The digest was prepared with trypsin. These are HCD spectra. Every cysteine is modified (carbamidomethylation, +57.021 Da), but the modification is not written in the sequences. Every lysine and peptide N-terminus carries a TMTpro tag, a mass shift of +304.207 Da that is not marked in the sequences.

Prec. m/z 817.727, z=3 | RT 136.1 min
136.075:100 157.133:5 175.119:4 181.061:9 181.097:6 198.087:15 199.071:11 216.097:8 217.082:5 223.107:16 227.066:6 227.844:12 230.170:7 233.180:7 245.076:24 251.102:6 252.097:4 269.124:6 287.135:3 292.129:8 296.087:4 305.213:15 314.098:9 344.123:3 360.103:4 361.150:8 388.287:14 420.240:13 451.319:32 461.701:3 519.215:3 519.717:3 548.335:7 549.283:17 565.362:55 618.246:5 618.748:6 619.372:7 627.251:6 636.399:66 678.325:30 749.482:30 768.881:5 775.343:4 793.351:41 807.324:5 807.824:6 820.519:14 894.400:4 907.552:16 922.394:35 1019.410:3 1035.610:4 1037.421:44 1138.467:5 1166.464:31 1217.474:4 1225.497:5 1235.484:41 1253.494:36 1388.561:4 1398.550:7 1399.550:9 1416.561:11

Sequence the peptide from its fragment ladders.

Precursor m/z = 817.727, charge = 3+, neutral mass = 2450.159 Da.

y series (read from the C-terminus; start 19.018, water plus a proton):
y1 451.319: +432.301 = K(+304.21)
y2 565.362: +114.043 = N
y3 636.399: +71.037 = A
y4 749.482: +113.083 = L/I
y5 820.519: +71.037 = A
y6 907.552: +87.033 = S
y7 1035.610: +128.058 = Q
Beyond the last y ion, up to the whole peptide (MH+): 1415.56 = residues not identified by this step

b ions read from the N-terminal end; the starting point is a proton (1.007):
b1 420.240: +419.233 = D with the terminal +304.21
b2 549.283: +129.043 = E
b3 678.325: +129.042 = E
b4 793.351: +115.026 = D
b5 922.394: +129.043 = E
b6 1037.421: +115.027 = D
b7 1166.464: +129.043 = E
b8 1253.494: +87.030 = S
b9 1416.561: +163.067 = Y

DEEDEDESYQSALANK is the matched peptide, and its calculated mass is 2450.158 Da. Telling L from I takes more than these masses.

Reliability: 99%
Ions assigned:
* 451.319 = y1
* 565.362 = y2
* 636.399 = y3
* 749.482 = y4
* 820.519 = y5
* 907.552 = y6
* 1035.610 = y7
* 420.240 = b1
* 549.283 = b2
* 678.325 = b3
* 793.351 = b4
* 922.394 = b5
* 1037.421 = b6
* 1166.464 = b7
* 1253.494 = b8
* 1416.561 = b9
* 548.335 = y2-NH3
* 619.372 = y3-NH3
* 775.343 = b4-H2O
* 1019.410 = b6-H2O
* 1235.484 = b8-H2O
* 1398.550 = b9-H2O
* 894.400 = a5
* 1138.467 = a7
* 1225.497 = a8
* 1388.561 = a9
* 198.087 = QS-H2O internal
* 199.071 = ES-H2O internal
* 216.097 = QS internal
* 217.082 = ES internal
* 223.107 = SY-CO internal
* 227.066 = ED-H2O internal
* 245.076 = ED internal
* 251.102 = SY internal
* 269.124 = QSA-H2O internal
* 287.135 = QSA internal
* 292.129 = YQ internal
* 360.103 = DED internal
* 136.075 = immonium Y
* 305.213 = intact tag
* 1399.550 = b9-H2O M+1